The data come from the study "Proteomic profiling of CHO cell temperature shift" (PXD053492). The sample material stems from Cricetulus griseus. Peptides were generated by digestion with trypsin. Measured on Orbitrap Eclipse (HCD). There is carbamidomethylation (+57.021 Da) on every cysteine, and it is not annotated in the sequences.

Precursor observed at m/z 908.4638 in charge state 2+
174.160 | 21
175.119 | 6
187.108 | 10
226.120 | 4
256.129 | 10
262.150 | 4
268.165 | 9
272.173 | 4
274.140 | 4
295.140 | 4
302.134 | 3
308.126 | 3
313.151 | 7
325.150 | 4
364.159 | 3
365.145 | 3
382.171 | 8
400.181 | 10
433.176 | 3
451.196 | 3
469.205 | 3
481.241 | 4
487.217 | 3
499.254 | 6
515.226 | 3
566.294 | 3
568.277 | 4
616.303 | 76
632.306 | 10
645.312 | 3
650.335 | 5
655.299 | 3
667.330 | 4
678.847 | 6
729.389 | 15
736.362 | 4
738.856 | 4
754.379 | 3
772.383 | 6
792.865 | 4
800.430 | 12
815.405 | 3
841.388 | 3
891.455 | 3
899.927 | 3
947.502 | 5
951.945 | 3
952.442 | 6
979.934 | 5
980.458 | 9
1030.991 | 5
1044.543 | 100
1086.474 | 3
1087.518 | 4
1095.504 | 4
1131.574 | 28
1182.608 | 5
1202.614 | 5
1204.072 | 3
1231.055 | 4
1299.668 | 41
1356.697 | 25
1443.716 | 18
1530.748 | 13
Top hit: VSVSSGPASPFALPQESR - 99%
Modifications: none
Chemical formula: C79H126N22O27
Monoisotopic mass: 1814.9163 Da
Share of listed intensity explained: 72%
Order not fixed by the main ion series: V1-S2, P14-E16
Peak annotations:
* 175.119 = y1
* 262.150 = y2
* 616.303 = y5
* 729.389 = y6
* 800.430 = y7
* 947.502 = y8
* 1044.543 = y9
* 1131.574 = y10
* 566.294 = y10(2+)
* 1202.614 = y11
* 1299.668 = y12
* 650.335 = y12(2+)
* 1356.697 = y13
* 678.847 = y13(2+)
* 1443.716 = y14
* 1530.748 = y15
* 815.405 = y16(2+)
* 187.108 = b2
* 772.383 = b9
* 268.165 = b3-H2O
* 499.254 = b6-H2O
* 667.330 = b8-H2O
* 754.379 = b9-H2O
* 1182.608 = b13-H2O
* 226.120 = PQ internal
* 256.129 = PAS internal
* 274.140 = SVS internal
* 313.151 = SGPA internal